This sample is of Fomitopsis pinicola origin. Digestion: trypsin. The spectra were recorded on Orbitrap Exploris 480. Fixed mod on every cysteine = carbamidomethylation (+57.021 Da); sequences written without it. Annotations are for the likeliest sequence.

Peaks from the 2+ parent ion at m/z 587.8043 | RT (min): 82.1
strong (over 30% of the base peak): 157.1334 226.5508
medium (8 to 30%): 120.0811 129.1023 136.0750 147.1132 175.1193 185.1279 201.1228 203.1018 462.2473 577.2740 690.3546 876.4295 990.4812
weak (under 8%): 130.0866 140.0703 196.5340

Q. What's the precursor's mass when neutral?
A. Evaluating 2 × (m/z − 1.00728) gives 1173.594 Da.

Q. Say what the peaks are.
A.
157.13 → a(2)+
175.12 → y(1)+
185.13 → b(2)+
462.25 → y(3)+
577.27 → y(4)+
690.35 → y(5)+
876.43 → y(6)+
990.48 → y(7)+

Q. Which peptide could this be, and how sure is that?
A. ALNWLDTWR
Probability correct: 0.99
Lower-ranked matches: none close

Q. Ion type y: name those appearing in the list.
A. y1, y3, y4, y5, y6 and y7.

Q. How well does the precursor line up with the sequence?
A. The calculated m/z comes out at 587.8038, for an error of +0.8 ppm.

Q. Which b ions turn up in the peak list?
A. b2.

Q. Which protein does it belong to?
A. NADP-dependent oxidoreductase domain-containing protein (FOMPIDRAFT_128439, S8FL78, Fomitopsis schrenkii), residues 120 to 128.